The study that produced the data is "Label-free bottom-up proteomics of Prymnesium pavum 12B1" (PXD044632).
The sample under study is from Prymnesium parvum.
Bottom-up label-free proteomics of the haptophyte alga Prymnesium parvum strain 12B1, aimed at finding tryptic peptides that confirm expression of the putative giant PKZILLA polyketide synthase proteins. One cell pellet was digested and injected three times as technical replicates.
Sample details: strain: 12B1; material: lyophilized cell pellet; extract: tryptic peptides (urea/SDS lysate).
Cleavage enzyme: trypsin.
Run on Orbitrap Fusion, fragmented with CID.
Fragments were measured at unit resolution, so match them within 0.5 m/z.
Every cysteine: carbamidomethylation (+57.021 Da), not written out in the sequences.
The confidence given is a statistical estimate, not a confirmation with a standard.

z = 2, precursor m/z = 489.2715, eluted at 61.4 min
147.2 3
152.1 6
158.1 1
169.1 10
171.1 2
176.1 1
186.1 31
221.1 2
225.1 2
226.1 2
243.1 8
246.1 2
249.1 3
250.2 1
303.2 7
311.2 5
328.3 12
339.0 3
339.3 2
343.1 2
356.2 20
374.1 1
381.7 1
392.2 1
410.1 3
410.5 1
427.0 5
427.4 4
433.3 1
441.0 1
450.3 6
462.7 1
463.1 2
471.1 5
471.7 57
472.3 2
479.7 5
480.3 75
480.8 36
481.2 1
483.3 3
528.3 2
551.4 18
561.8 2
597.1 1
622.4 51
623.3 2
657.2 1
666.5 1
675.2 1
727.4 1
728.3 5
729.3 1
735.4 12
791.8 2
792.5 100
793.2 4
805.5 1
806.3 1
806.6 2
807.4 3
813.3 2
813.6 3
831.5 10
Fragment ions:
  792.5 y8
  480.3 p-H2O++
  622.4 y6
  186.1 b2
  356.2 b4
  551.4 y5
  735.4 y7
  328.3 a4
  169.1 b2-NH3
  831.5 b9
  243.1 b3
  303.2 y3
  450.3 y4
  427.4 b5
  147.2 y1
  246.1 y2
  528.3 b6
  623.3 y6 isotope
Best hit: GQGLATFGVK
Match confidence: very strong, 99%
Molecular formula: C44H72N12O13 | Theoretical neutral mass: 976.5342 Da | Share of listed intensity explained: 66% | Precursor neutral mass: 976.528 Da | Order not shown by the fragments: G1-Q2